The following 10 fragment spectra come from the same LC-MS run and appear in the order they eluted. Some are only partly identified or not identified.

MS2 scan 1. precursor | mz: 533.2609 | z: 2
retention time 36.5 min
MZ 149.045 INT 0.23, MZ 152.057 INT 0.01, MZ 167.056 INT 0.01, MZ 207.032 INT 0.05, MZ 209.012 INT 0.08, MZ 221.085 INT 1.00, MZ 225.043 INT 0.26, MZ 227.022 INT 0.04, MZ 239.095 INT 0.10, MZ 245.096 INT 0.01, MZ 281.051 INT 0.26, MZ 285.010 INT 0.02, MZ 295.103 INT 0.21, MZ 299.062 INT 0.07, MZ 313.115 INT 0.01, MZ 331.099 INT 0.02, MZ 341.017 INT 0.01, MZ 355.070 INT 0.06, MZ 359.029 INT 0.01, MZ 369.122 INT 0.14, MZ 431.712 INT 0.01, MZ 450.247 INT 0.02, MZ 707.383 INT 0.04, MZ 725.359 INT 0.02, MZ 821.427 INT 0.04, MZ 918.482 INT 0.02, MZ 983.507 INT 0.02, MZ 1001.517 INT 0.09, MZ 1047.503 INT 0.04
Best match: M(+15.99)PNGTVQRF (0.90)
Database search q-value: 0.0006
Assigned peaks: 245.096 (b2) | 450.247 (y3) | 707.383 (y6) | 821.427 (y7) | 918.482 (y8)

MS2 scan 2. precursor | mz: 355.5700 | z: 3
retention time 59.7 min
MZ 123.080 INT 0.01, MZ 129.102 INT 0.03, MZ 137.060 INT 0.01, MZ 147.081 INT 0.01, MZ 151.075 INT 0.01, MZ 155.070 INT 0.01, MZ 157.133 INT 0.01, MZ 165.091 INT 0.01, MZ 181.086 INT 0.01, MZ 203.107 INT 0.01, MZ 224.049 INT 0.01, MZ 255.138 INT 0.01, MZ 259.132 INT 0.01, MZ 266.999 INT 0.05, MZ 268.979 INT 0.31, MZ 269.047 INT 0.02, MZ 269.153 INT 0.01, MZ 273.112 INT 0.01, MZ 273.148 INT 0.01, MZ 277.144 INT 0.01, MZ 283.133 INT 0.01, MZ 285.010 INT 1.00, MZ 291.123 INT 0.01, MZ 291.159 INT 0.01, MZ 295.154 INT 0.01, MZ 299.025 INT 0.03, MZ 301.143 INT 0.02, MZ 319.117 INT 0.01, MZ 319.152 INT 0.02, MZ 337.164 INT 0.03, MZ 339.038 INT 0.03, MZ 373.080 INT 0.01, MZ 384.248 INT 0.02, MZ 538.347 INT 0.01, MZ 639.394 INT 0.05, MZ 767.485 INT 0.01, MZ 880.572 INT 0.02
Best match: ALLKTHIRL (0.90)
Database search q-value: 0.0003
Assigned peaks: 157.133 (a2) | 384.248 (y6 2+) | 538.347 (y4) | 639.394 (y5) | 767.485 (y6) | 880.572 (y7)

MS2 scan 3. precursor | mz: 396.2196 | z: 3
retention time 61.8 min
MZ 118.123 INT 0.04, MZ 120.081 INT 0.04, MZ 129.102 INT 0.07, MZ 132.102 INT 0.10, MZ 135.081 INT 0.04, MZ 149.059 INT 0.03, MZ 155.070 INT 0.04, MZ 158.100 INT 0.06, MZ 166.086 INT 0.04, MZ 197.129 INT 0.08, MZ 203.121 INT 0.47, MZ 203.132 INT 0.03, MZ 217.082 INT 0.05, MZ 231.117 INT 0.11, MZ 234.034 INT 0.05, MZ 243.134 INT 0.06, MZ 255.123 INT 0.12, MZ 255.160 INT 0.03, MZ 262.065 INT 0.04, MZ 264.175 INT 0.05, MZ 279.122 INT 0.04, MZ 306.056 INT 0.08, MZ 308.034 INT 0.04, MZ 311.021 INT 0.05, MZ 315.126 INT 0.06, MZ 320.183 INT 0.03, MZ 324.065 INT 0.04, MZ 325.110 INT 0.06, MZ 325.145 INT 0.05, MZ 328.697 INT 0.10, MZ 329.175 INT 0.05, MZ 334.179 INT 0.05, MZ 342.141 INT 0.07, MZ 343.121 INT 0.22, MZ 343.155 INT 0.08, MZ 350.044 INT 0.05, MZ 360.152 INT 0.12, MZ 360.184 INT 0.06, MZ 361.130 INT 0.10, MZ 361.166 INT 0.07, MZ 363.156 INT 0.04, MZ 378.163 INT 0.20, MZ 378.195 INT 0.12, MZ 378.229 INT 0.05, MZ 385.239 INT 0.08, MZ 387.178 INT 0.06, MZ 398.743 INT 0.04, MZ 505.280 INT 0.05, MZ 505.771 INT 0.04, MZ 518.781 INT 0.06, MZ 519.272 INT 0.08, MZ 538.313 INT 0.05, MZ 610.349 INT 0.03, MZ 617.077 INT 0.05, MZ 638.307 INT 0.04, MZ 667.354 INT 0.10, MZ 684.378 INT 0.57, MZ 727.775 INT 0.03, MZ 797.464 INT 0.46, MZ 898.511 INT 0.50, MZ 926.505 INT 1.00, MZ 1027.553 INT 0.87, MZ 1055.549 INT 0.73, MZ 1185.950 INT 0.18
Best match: SAKSRGPLEEL (0.70)
Assigned peaks: 132.102 (y1) | 243.134 (y2-H2O) | 334.179 (b7-NH3 2+) | 519.272 (b10-H2O 2+) | 667.354 (b7-NH3) | 684.378 (b7) | 797.464 (b8) | 898.511 (a9) | 926.505 (b9) | 1027.553 (a10) | 1055.549 (b10)

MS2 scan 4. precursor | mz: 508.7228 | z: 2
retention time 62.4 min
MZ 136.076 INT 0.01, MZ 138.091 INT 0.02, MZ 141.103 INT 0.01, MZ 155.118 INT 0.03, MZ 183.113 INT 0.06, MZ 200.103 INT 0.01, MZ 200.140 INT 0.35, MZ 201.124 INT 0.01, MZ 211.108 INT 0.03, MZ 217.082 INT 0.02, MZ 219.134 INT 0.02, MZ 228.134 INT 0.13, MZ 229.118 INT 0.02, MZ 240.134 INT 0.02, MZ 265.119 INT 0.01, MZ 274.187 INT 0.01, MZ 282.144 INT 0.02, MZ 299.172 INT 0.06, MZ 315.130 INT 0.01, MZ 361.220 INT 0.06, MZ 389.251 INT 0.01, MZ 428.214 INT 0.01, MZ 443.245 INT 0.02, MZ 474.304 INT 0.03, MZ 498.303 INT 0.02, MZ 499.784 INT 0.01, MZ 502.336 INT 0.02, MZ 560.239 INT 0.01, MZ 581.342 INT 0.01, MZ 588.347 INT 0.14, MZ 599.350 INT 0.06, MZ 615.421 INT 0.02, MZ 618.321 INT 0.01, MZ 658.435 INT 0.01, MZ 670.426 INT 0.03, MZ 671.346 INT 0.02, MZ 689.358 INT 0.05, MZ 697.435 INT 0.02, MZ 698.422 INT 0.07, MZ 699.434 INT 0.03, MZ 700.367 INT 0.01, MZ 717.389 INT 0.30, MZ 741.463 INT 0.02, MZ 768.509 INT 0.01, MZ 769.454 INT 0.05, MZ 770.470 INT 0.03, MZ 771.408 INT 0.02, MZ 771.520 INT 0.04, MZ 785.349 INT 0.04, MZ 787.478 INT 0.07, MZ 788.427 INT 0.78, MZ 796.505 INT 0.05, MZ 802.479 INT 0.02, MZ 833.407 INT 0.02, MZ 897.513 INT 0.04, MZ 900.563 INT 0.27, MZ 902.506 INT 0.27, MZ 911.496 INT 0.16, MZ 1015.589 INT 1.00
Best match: DAMEDVHSL (0.80)
Assigned peaks: 201.124 (y2-H2O) | 219.134 (y2) | 228.134 (y4 2+)
Probably co-isolated: NLAENISRV, 2+, precursor 508.28. Ions: 274.187 (y2) | 299.172 (b3) | 361.220 (y3) | 428.214 (b4) | 474.304 (y4) | 588.347 (y5) | 717.389 (y6) | 788.427 (y7)

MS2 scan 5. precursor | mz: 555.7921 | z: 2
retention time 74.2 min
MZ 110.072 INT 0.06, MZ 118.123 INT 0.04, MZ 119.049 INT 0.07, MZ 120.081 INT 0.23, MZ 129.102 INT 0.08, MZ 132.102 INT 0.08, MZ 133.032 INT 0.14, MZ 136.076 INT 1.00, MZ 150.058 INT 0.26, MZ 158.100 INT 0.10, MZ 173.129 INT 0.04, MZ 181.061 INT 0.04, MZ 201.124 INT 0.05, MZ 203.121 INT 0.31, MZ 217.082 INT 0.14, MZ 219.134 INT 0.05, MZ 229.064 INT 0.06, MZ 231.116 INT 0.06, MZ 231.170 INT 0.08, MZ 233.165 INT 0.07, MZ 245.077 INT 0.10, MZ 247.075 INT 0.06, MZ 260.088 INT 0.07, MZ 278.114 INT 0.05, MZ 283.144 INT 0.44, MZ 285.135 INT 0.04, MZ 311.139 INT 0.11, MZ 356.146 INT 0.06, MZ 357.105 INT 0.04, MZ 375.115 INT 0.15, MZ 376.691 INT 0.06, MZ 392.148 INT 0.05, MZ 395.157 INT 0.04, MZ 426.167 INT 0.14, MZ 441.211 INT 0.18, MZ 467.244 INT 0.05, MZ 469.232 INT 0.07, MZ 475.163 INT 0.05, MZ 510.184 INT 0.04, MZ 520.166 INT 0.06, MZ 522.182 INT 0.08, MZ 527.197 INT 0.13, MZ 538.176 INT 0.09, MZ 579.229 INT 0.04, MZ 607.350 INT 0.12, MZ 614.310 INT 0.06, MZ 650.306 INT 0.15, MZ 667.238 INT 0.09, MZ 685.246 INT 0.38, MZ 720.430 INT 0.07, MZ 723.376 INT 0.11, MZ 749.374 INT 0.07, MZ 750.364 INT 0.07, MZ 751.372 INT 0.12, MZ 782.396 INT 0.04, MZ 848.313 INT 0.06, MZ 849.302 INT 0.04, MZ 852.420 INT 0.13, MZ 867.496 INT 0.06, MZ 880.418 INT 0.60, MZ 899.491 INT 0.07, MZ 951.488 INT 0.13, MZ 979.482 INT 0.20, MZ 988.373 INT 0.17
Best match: MVVHFHEVL (0.99)
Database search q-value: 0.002
Assigned peaks: 110.072 (imm H) | 120.081 (imm F) | 132.102 (y1) | 203.121 (a2) | 231.116 (b2) | 231.170 (y2) | 467.244 (b4) | 614.310 (b5) | 723.376 (a6) | 751.372 (b6) | 852.420 (a7) | 880.418 (b7) | 951.488 (a8) | 979.482 (b8)

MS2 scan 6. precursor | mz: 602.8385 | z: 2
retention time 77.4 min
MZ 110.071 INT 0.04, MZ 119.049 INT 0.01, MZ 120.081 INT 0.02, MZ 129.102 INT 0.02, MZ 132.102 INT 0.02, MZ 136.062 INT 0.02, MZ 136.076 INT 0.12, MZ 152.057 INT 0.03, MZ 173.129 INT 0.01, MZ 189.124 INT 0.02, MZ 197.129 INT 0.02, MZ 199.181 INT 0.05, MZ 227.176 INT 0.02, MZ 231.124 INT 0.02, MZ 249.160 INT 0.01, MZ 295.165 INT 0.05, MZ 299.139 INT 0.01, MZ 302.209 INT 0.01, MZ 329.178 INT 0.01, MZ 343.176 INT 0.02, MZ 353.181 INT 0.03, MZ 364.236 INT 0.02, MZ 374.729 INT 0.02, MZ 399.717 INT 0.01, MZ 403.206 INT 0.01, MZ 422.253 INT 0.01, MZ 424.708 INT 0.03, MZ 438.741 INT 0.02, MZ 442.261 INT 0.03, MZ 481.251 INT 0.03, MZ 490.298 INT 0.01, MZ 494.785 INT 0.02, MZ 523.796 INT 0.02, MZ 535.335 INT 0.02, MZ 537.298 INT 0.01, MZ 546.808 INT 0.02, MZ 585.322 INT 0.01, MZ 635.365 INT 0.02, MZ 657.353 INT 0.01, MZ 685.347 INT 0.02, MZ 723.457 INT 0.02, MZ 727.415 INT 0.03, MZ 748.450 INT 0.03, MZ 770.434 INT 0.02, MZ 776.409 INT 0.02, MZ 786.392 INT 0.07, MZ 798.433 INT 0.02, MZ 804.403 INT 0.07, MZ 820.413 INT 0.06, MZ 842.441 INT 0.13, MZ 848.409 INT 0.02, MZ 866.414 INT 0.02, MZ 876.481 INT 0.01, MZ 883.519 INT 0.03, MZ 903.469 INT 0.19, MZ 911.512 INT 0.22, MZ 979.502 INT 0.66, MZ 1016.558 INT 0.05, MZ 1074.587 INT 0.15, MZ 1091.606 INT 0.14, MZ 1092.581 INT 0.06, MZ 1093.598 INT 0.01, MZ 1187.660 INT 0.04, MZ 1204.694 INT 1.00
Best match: (-17.03)-QLQEGKHVIGL (0.90)
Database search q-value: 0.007
Assigned peaks: 110.071 (imm H) | 132.102 (y1) | 189.124 (y2) | 197.129 (a2) | 302.209 (y3) | 353.181 (b3) | 537.298 (b10 2+) | 723.457 (y7) | 776.409 (a7) | 786.392 (b7-H2O) | 804.403 (b7) | 903.469 (b8) | 1016.558 (b9)
Probably co-isolated: ILHDRLYYL, 2+, precursor 603.34. Ions: 227.176 (b2) | 295.165 (y2) | 364.236 (b3) | 635.365 (b5) | 727.415 (y5) | 748.450 (b6) | 842.441 (y6) | 911.512 (b7) | 979.502 (y7) | 1092.581 (y8)

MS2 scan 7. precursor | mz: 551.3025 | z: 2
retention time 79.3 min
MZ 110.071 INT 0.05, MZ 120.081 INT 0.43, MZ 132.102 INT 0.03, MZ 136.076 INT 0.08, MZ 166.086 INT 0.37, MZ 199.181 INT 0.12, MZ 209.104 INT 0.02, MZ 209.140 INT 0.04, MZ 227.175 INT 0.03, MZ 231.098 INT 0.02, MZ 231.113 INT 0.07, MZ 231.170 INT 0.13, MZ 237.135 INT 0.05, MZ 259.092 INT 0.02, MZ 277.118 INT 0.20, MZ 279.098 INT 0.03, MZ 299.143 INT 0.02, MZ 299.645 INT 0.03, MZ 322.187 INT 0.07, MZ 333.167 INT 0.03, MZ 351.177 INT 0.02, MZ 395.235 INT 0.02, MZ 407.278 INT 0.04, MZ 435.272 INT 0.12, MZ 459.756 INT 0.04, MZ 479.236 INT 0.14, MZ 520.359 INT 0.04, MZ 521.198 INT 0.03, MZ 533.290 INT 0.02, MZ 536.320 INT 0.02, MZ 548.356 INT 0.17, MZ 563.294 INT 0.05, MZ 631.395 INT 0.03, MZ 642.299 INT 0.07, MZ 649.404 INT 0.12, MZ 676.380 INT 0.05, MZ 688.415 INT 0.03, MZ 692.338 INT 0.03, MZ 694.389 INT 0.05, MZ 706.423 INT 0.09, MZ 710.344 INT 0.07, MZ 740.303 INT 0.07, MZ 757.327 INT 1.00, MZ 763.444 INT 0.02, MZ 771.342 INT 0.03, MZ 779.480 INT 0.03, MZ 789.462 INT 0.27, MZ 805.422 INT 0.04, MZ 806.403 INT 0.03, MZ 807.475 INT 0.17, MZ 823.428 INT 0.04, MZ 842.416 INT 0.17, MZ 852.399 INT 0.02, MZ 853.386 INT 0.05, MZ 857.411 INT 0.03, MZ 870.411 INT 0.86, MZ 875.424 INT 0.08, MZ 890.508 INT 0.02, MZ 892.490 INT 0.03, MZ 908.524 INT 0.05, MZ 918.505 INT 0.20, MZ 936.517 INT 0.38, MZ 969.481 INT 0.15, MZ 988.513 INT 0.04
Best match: ILAHLTGTEF (0.99)
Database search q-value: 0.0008
Assigned peaks: 110.071 (imm H) | 120.081 (imm F) | 166.086 (y1) | 199.181 (a2) | 209.104 (internal-AH) | 227.175 (b2) | 231.098 (internal-TE) | 277.118 (y2-H2O) | 322.187 (internal-LAH) | 395.235 (b8-H2O 2+) | 407.278 (a4) | 435.272 (b4) | 459.756 (b9-H2O 2+) | 520.359 (a5) | 548.356 (b5) | 631.395 (b6-H2O) | 649.404 (b6) | 688.415 (b7-H2O) | 706.423 (b7) | 779.480 (a8) | 789.462 (b8-H2O) | 807.475 (b8) | 857.411 (y8-H2O) | 875.424 (y8) | 908.524 (a9) | 918.505 (b9-H2O) | 936.517 (b9) | 988.513 (y9)
Probably co-isolated: HVNQYDIVL, 2+, precursor 550.79. Ions: 132.102 (y1) | 231.170 (y2) | 237.135 (b2) | 351.177 (b3) | 479.236 (b4) | 642.299 (b5) | 757.327 (b6) | 870.411 (b7) | 969.481 (b8)

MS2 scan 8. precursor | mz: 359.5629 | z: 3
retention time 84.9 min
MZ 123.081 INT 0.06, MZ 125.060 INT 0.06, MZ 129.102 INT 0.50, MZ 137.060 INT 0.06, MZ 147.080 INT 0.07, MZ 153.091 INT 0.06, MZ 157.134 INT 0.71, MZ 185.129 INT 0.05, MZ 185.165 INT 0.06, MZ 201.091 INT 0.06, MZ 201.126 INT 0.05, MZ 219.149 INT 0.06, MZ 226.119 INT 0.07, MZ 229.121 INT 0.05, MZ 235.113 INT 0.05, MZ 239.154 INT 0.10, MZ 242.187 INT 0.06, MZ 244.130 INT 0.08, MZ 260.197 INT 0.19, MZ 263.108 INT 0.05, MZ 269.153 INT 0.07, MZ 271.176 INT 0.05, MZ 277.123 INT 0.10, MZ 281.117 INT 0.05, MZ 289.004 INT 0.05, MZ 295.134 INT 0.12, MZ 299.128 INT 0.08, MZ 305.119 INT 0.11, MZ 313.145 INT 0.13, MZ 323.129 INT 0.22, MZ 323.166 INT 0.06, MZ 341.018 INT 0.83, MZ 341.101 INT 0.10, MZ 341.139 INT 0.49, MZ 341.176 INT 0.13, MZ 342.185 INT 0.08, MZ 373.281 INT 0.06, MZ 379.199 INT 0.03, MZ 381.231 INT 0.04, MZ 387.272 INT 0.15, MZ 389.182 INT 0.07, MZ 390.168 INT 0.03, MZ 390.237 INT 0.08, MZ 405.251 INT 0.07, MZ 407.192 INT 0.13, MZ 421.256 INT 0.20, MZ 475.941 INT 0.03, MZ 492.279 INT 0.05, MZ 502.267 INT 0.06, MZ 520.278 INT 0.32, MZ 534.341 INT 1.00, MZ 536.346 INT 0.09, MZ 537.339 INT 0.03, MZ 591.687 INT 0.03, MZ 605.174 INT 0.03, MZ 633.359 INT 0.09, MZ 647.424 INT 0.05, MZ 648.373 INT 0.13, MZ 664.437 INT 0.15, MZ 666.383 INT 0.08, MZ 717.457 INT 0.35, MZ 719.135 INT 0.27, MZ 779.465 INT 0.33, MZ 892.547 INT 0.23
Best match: AIIDKYIKL (0.99)
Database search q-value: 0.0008
Assigned peaks: 157.134 (a2) | 185.129 (b2) | 242.187 (y2-H2O) | 260.197 (y2) | 271.176 (b5 2+) | 373.281 (y3) | 381.231 (y6-H2O 2+) | 390.237 (y6 2+) | 405.251 (internal-KYI) | 407.192 (internal-DKY) | 520.278 (internal-IDKY) | 536.346 (y4) | 664.437 (y5) | 779.465 (y6) | 892.547 (y7)

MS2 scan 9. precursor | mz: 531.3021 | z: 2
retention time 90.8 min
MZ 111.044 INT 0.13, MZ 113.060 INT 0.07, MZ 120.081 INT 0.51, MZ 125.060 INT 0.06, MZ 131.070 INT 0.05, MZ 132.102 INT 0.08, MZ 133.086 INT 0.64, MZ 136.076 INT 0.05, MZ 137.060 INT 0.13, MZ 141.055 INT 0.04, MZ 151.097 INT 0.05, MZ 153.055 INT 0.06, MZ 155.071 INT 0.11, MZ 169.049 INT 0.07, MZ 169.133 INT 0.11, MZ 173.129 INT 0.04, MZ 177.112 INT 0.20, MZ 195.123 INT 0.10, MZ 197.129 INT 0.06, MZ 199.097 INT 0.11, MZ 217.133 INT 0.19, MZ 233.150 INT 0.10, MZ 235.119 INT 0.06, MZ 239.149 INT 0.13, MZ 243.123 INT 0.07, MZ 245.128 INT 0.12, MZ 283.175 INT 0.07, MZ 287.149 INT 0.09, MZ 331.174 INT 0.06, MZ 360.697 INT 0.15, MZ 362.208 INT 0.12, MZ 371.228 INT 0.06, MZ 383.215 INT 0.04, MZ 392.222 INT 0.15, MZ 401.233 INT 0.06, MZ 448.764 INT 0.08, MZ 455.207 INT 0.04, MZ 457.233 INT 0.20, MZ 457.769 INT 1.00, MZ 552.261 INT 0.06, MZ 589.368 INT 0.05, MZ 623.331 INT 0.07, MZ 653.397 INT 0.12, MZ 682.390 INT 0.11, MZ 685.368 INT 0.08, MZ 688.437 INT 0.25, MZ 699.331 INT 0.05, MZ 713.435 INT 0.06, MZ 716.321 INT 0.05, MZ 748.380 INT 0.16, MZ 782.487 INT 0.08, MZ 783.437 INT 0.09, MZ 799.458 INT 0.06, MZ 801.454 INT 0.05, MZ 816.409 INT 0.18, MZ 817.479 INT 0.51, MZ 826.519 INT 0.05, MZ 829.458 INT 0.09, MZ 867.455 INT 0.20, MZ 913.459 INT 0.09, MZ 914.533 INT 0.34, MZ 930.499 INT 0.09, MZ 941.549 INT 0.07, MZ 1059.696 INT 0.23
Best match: FPEVRSLTL (0.99)
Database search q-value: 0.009
Assigned peaks: 120.081 (imm F) | 132.102 (y1) | 217.133 (a2) | 233.150 (y2) | 245.128 (b2) | 448.764 (y8-H2O 2+) | 457.769 (y8 2+) | 589.368 (y5) | 682.390 (internal-PEVRSL) | 688.437 (y6) | 817.479 (y7) | 829.458 (b7) | 914.533 (y8) | 930.499 (b8)
Probably co-isolated: FPMVSHPVF, 2+, precursor 530.77. Ions: 362.208 (y3) | 685.368 (y6) | 699.331 (b6) | 816.409 (y7) | 913.459 (y8)

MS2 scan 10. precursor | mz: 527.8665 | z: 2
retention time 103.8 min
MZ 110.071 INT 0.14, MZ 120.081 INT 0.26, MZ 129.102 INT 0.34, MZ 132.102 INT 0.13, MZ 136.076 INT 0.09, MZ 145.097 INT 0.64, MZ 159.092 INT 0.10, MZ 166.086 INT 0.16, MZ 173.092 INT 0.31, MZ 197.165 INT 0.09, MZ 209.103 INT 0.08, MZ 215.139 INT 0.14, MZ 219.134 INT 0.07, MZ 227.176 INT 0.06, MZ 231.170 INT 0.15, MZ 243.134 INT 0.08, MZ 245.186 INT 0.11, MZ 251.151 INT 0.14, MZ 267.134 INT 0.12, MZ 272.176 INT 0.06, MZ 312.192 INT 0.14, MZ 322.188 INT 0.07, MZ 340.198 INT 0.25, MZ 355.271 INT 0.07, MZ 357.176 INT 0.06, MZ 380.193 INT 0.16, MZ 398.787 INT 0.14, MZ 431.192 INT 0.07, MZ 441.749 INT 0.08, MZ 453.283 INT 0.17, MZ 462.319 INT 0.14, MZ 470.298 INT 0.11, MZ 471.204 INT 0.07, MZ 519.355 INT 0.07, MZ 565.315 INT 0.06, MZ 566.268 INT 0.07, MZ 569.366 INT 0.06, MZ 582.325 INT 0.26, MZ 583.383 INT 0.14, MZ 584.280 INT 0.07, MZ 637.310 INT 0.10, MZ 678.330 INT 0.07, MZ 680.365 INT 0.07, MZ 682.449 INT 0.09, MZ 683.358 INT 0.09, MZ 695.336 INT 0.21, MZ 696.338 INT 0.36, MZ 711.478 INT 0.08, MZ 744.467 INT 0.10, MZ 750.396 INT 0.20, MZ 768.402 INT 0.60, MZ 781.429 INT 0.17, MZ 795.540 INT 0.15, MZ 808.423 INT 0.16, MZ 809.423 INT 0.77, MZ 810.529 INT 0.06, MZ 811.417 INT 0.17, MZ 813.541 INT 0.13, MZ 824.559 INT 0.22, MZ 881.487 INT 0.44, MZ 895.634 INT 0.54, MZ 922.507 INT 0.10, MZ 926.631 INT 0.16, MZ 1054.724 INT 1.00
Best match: KLLDKLLVL (0.90)
Assigned peaks: 132.102 (y1) | 231.170 (y2) | 355.271 (b3) | 462.319 (b8 2+) | 470.298 (b4) | 519.355 (precursor-NH3 2+) | 682.449 (y6-H2O) | 711.478 (b6) | 795.540 (y7-H2O) | 813.541 (y7) | 824.559 (b7) | 926.631 (y8) | 1054.724 (precursor)
Probably co-isolated: TALWELHAL, 2+, precursor 527.29. Ions: 173.092 (b2) | 340.198 (y3) | 453.283 (y4) | 582.325 (y5) | 768.402 (y6) | 881.487 (y7)

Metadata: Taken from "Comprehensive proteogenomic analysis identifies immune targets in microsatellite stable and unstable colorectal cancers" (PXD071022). Derived from Homo sapiens. Conditions of this sample: material: primary tumor tissue (rectum); clinical group: rectum adenocarcinoma; extract: HLA class I peptides (W6/32 immunoprecipitation). No protease was added before measurement. Data were collected on Orbitrap Ascend.